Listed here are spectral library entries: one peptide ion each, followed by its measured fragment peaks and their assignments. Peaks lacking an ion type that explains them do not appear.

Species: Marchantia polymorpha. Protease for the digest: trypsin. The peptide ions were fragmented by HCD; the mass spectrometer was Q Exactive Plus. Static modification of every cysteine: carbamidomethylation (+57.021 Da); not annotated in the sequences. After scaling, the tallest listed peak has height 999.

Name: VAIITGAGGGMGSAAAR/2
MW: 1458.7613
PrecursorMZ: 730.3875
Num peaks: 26
143.117 57 a2
171.112 249 b2
175.118 131 y1
199.180 84 int. II-28
215.138 63 int. IT
227.174 52 int. II
272.159 52 int. ITG
284.196 629 b3
310.212 41 int. IIT-18
328.223 36 int. IIT
369.285 82 a4
385.243 116 int. IITG
388.228 41 y4
397.279 89 b4
498.326 39 b5
532.287 135 y6
580.277 367 y14-17^2
588.789 40 y14^2
663.321 37 y7
720.341 117 y8
777.366 214 y9
834.386 628 y10
905.425 205 y11
962.443 759 y12
1063.492 999 y13
1176.575 245 y14
Assignment confidence: secure, 99%

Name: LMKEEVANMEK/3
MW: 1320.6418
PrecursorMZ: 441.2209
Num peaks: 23
102.055 136 imm. E
104.053 192 imm. M
129.102 999 y1-18
130.086 153 y1-17
147.112 220 y1
217.136 366 a2
245.129 105 b2
258.144 148 y2-18
276.154 160 y2
387.184 60 int. KEE
389.184 103 y3-18
407.195 180 y3
502.268 44 b4
504.210 91 y4-17
521.238 237 y4
530.753 63 y9-17^2
539.264 187 y9^2
592.274 400 y5
604.786 142 y10^2
631.312 164 b5
691.344 100 y6
820.385 108 y7
949.426 264 y8
Assignment confidence: secure, 99%

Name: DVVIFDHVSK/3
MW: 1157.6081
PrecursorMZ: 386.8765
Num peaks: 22
110.071 53 imm. H
120.081 146 imm. F
129.102 108 y1-18
130.086 76 y1-17
147.112 96 y1
185.164 414 int. VI-28
187.107 999 a2
213.159 72 int. VI
215.102 166 b2
234.145 54 y2
237.134 62 int. HV
253.093 39 int. DH
333.212 29 y3
366.687 57 y6^2
400.161 205 int. FDH
423.229 50 y7^2
470.272 86 y4
499.228 119 int. FDHV
585.299 85 y5
714.353 39 y6-18
732.365 302 y6
845.450 54 y7
Assignment confidence: secure, 99%

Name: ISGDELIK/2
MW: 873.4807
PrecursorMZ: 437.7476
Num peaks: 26
129.102 43 y1-18
130.086 32 y1-17
147.112 99 y1
173.128 255 a2
201.123 151 b2
215.138 12 int. EL-28
243.133 31 int. EL
245.076 22 int. DE
260.087 50 int. SGD
260.196 111 y2
302.097 68 int. GDE
358.159 25 int. DEL
373.280 43 y3
389.129 79 int. SGDE
415.182 100 int. GDEL
474.217 68 a5
484.204 60 b5-18
502.213 183 b5
502.323 82 y4
587.302 32 a6
597.291 20 b6-18
615.300 54 b6
617.347 22 y5
674.369 314 y6
743.392 25 y7-18
761.402 999 y7
Assignment confidence: secure, 99%

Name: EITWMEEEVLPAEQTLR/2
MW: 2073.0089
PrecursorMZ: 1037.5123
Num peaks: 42
159.091 87 imm. W
175.119 49 y1
215.139 52 a2
243.133 51 b2
259.091 21 int. EE
260.139 31 int. TW-28
261.090 33 int. ME
288.134 88 int. TW
288.202 33 y2
326.170 104 b3-18
344.181 92 b3
381.248 43 int. VLPA
389.250 27 y3
390.132 40 int. MEE
419.174 22 int. TWM
447.167 30 int. WME
512.250 143 b4-18
517.309 56 y4
519.175 24 int. MEEE
548.216 52 int. TWME
643.288 55 b5-18
646.351 27 y5
661.299 46 b5
717.390 27 y6
772.332 33 b6-18
790.340 35 b6
797.414 25 y7-17
814.440 999 y7
901.374 35 b7-18
919.384 34 b7
927.524 429 y8
1026.594 201 y9
1030.419 36 b8-18
1048.427 64 b8
1129.484 27 b9-18
1147.500 57 b9
1155.634 168 y10
1284.679 178 y11
1395.708 33 y12-18
1413.720 223 y12
1544.760 186 y13
1730.833 24 y14
Assignment confidence: secure, 99%

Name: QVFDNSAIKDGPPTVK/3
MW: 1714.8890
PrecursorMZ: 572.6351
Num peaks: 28
120.081 999 imm. F
129.102 569 y1-18
130.086 257 y1-17
147.113 465 y1
159.076 356 int. SA
183.112 689 int. TV-18
200.139 405 a2
201.122 93 int. TV
210.123 111 b2-18
211.107 134 b2-17
228.133 164 b2
235.107 116 int. FD-28
246.181 133 y2
263.102 155 int. FD
271.175 93 y5^2
421.239 127 y8^2
541.334 135 y5
556.818 87 y11^2
566.631 496 precursor-18^3
598.355 285 y6
613.839 321 y12^2
671.354 492 y13^2
673.294 82 b6-18
713.380 350 y7
744.333 156 b7-18
744.884 522 y14^2
841.483 249 y8
954.550 100 y9
Assignment confidence: secure, 99%